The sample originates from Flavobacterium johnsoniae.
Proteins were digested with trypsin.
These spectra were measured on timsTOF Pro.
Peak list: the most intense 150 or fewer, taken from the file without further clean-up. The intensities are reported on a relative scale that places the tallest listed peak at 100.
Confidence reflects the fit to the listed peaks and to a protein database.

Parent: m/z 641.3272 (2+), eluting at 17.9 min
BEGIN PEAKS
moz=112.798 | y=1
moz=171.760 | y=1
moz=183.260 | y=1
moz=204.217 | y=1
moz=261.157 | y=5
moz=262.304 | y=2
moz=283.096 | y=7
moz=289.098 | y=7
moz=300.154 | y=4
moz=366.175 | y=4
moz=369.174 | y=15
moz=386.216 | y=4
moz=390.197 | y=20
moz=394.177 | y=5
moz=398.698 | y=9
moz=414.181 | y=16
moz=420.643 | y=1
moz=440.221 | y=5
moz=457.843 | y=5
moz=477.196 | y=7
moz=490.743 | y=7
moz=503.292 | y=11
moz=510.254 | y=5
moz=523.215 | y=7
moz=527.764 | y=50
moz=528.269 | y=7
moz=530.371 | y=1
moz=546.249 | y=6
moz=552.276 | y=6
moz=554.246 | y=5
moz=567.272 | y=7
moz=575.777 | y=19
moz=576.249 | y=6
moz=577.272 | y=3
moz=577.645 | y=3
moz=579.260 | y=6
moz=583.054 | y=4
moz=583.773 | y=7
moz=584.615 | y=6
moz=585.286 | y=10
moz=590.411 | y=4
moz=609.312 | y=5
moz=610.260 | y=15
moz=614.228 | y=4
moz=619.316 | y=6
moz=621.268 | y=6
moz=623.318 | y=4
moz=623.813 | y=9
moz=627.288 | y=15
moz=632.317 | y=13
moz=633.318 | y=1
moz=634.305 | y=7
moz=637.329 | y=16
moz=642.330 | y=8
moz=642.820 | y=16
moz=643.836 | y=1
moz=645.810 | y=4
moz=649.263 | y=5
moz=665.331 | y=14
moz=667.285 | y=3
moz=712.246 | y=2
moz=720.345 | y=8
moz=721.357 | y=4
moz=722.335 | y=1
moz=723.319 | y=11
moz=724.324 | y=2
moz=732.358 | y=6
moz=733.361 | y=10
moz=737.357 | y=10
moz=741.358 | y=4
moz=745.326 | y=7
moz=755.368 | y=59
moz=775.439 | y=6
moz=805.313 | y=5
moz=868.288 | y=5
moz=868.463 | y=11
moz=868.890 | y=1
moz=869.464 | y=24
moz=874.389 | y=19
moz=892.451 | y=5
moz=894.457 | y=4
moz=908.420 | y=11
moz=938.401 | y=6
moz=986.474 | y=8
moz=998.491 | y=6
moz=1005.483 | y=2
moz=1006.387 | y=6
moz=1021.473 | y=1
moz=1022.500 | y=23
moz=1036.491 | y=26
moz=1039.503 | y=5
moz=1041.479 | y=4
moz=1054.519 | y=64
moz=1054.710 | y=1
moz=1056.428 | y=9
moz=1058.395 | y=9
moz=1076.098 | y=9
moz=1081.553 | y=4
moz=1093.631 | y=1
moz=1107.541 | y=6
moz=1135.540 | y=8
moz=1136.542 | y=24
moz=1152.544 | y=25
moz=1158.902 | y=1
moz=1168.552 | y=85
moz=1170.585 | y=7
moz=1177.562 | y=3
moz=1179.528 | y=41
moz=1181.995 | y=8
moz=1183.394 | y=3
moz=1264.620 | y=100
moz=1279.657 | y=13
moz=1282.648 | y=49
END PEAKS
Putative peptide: LNGEIDHIENK (prob. 0.99)
Modified residues: none
Theoretical neutral mass: 1280.6361 Da
Precursor mass error: +2.9 ppm
Backbone bonds with an ion: 8 of 10
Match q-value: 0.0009
Protein match: Fused isobutyryl-CoA mutase (icmF, A5FHG1)
Marked peaks:
- 1168.552: y(10)
- 1054.519: y(9)
- 755.368: y(6)
- 527.764: y(9) 2+
- 1036.491: y(9)-H2O
- 390.197: y(3)
- 575.777: y(10)-H2O 2+
- 632.317: p-H2O 2+
- 503.292: y(4)
- 868.463: y(7)
- 737.357: y(6)-H2O
- 1135.540: b(10)
- 528.269: y(9) 2+ iso1
- 490.743: y(8)-NH3 2+
- 1107.541: a(10)
- 261.157: y(2)
- 510.254: b(5)-NH3
- 892.451: b(8)
- 623.318: y(5)-NH3
- 366.175: int(IDH)
- 300.154: int(GEI)